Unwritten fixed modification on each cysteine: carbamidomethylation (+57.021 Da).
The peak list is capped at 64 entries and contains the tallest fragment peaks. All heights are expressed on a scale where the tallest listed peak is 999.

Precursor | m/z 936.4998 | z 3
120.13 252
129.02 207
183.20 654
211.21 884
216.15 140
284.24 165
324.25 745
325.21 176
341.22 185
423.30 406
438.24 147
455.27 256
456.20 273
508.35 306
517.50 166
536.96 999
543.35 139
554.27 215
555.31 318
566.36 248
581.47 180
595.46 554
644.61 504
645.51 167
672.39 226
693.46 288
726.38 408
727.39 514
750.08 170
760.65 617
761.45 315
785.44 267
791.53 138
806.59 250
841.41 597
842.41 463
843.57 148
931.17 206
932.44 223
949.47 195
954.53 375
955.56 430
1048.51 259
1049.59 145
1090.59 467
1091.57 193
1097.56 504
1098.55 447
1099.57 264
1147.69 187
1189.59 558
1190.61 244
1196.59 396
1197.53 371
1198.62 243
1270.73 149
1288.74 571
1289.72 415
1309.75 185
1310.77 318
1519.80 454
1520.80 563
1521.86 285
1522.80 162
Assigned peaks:
* 508.35 = y4
* 423.30 = y7++ +SYS
* 932.44 = y8 +S
* 1189.59 = y11 +GLS
* 785.44 = y15++
* 1310.77 = y25++
* 129.02 = y1-H2O
* 1097.56 = b22-H2O++
* 284.24 = y2 or b3
* 595.46 = y5 or y11++
* 1190.61 = y11 M+1
ID: VSPVSIPAEQKTGIPIGLSSSYSHSHK picked at isotope +1
Confidence: about even, 50%
Precursor neutral mass: 2806.478 Da (M+1 peak)

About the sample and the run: The sample derives from Homo sapiens. Conditions of this sample: strain: HEK293T; material: cells; extract: GFP-Trap immunoprecipitation. Digest: trypsin. The peptide ions were fragmented by HCD; the mass spectrometer was Orbitrap Fusion. The fragment scans are low resolution (about ±0.5 m/z).